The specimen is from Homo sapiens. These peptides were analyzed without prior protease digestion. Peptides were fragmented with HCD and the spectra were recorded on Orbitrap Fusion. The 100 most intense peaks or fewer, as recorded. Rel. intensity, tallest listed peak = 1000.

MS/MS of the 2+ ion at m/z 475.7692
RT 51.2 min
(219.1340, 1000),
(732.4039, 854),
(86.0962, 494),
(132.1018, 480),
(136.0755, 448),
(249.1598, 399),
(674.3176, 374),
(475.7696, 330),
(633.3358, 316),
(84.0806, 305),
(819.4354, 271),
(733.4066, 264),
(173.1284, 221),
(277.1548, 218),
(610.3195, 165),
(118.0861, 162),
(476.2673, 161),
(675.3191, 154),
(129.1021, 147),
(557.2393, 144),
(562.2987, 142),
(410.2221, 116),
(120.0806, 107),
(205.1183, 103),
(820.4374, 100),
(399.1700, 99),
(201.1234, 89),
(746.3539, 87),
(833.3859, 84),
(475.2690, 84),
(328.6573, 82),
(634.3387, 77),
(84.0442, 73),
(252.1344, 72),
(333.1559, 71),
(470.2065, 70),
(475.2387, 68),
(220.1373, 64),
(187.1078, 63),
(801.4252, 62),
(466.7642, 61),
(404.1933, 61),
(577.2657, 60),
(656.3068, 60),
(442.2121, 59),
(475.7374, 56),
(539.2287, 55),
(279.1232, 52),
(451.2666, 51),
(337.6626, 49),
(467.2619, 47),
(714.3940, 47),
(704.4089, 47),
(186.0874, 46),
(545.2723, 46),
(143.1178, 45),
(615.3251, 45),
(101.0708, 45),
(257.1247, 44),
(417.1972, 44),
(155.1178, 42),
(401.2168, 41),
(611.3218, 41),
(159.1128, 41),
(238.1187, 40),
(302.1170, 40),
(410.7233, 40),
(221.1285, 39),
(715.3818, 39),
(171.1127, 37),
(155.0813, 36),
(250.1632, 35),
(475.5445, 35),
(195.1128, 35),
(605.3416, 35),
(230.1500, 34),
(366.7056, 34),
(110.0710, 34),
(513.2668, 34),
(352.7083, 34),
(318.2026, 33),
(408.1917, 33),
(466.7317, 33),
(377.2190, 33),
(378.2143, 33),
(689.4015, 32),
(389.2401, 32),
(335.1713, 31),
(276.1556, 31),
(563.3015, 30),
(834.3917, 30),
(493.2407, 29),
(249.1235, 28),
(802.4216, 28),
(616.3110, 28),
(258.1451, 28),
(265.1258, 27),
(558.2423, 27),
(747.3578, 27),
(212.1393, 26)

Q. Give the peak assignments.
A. 132.1018 -> y1 +L | 219.1340 -> y2 +S | 318.2026 -> y3 +V | 389.2401 -> y4 +A | 230.1500 -> b2 +KT | 377.2190 -> b3 +F | 562.2987 -> b5 +GQ | 633.3358 -> b6 +A | 732.4039 -> b7 +V | 366.7056 -> b7^2 | 819.4354 -> b8 +S | 410.2221 -> b8^2 | 201.1234 -> y2-H2O | 212.1393 -> b2-H2O | 545.2723 -> b5-NH3 | 615.3251 -> b6-H2O | 616.3110 -> b6-NH3 | 714.3940 -> b7-H2O | 715.3818 -> b7-NH3 | 801.4252 -> b8-H2O | 401.2168 -> b8-H2O^2 | 605.3416 -> a6 | 704.4089 -> a7 | 466.7642 -> parent-H2O^2 | 475.7696 -> parent^2 | 143.1178 -> int. AV-CO | 159.1128 -> int. VS-CO | 171.1127 -> int. AV | 186.0874 -> int. GQ | 187.1078 -> int. VS | 221.1285 -> int. TF-CO | 249.1235 -> int. TF | 257.1247 -> int. GQA | 258.1451 -> int. AVS | 333.1559 -> int. FGQ | 404.1933 -> int. FGQA | 84.0442 -> Q-NH3 immonium | 84.0806 -> K-NH3 immonium | 86.0962 -> L/I immonium | 101.0708 -> Q immonium | 120.0806 -> F immonium | 220.1373 -> y2+i | 410.7233 -> b8^2+i | 467.2619 -> parent-H2O^2+i | 476.2673 -> parent^2+i | 563.3015 -> b5+i | 634.3387 -> b6+i | 733.4066 -> b7+i | 802.4216 -> b8-H2O+i | 820.4374 -> b8+i

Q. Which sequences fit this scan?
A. KTFGQAVSL
Match confidence: firm, 99%
Other possibilities: n/a

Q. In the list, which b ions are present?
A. b2, b3, b5, b6, b7 and b8.